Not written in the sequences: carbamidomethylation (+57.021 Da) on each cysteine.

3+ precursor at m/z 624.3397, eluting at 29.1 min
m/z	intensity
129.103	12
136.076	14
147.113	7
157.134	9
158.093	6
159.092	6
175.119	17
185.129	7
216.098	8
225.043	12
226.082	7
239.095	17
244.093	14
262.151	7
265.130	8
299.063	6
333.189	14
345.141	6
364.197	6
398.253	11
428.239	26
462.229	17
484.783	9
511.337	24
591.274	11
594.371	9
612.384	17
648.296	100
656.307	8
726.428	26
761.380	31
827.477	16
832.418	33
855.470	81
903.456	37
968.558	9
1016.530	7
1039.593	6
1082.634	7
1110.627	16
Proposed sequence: LRQDGWFLVATKGSHR
Confidence: 0.90
Molecular formula: C84H131N27O22
Error: +0.6 ppm
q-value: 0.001
From protein: Putative periplasmic or secreted lipoprotein (NITMOv2_4353, A0A0K2GIN3)
Residues: 10-25
Species: Nitrospira moscoviensis
Neutral mass: 1869.997 Da
Residues the ladder does not order: L1-Q3, D4-F7, V9-H15
Identified fragments: {"855.470": "y8+", "903.456": "b7+", "428.239": "y8++", "175.119": "y1+", "398.253": "b3+", "484.783": "y9++", "968.558": "y9+", "1016.530": "b8+", "159.092": "imm. W", "158.093": "y1-NH3+"}

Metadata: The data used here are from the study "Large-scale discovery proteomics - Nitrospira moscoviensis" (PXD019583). The biological source of the sample is Nitrospira moscoviensis. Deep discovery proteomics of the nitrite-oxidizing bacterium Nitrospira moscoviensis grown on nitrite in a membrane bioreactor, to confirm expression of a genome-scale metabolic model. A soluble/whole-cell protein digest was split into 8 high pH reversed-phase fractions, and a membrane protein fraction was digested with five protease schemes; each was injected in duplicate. Sample conditions: strain: M-1; genome: NZ_CP011801.1; material: cells; medium: NOB mineral salts medium with nitrite; setting: membrane bioreactor, steady state; extract: membrane protein fraction (DDM solubilised). For digestion, trypsin was used. Measured on Q Exactive.